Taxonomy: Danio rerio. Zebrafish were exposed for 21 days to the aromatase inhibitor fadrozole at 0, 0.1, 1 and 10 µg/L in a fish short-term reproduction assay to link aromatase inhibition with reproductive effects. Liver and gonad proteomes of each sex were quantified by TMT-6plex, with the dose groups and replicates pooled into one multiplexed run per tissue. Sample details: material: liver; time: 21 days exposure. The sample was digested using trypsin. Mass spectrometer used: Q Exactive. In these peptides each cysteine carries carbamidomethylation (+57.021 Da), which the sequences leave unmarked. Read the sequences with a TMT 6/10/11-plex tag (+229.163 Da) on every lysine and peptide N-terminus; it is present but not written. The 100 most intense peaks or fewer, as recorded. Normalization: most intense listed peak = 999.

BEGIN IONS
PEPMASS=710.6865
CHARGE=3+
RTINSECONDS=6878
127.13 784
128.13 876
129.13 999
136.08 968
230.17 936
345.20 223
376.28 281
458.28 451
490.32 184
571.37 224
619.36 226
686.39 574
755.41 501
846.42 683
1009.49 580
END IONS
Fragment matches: reporter = 127.13; reporter = 128.13; reporter = 129.13; Y immonium = 136.08; cleaved tag = 230.17; b1 = 345.20; y1 = 376.28; b2 = 458.28; y2 = 490.32; b3 = 571.37; y3 = 619.36; b4 = 686.39; b5 = 846.42; b6 = 1009.49
Call: DLIDCYLEEMENK
Confidence in the match: 99%
Mods: only the fixed ones; Calculated monoisotopic mass: 2129.0426 Da; Mass error: -2.3 ppm; Bonds covered: 9 of 12; Order taken from the database: L7-M10